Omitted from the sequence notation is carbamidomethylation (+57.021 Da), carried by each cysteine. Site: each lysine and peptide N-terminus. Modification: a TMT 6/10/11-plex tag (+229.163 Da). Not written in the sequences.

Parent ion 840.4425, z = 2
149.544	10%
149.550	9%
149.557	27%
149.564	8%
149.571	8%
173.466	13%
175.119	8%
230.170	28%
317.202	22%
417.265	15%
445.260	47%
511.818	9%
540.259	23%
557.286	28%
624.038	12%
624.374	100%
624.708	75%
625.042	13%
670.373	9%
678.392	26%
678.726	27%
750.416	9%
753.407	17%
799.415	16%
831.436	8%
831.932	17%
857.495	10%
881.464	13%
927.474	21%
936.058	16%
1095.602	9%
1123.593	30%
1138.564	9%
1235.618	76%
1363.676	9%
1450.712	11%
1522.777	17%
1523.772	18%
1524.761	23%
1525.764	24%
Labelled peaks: y1 +R at 175.119 | y5 at 557.286 | y7 +PV at 753.407 | y8 +Q at 881.464 | y11 +GAE at 1138.564 | y12 +P at 1235.618 | y13 +Q at 1363.676 | b1 +S at 317.202 | b2 +Q at 445.260 | b5 +PGA at 670.373 | b6 +E at 799.415 | b7 +Q at 927.474 | b9 +PV at 1123.593 | y5-17 at 540.259 | a2 at 417.265 | a9 at 1095.602 | p-18^2 at 831.436 | p-17^2 at 831.932 | cleaved tag at 230.170
Suggested sequence: SQPGAEQPVPGPMR (secure, 99%)
PTMs: only the fixed ones
Elemental formula: C69[13C]4H119N20[15N]O22S
Calculated monoisotopic mass: 1678.8664 Da
Precursor mass error: +2.4 ppm
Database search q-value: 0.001
Neutral mass: 1678.870 Da
Termini: one end was not made by the enzyme
Order taken from the database: G4-A5, P8-V9, P10-M13

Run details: The sample was sourced from Thermochaetoides thermophila. The sample: strain: CGMCC 3.17990; material: mycelium; medium: CCM medium; time: 3 days growth; temperature: 30, 50 and 55 °C mixed in one TMT set; fraction: 15. Digestion enzyme: trypsin. How were the spectra acquired? On Q Exactive Plus, using HCD.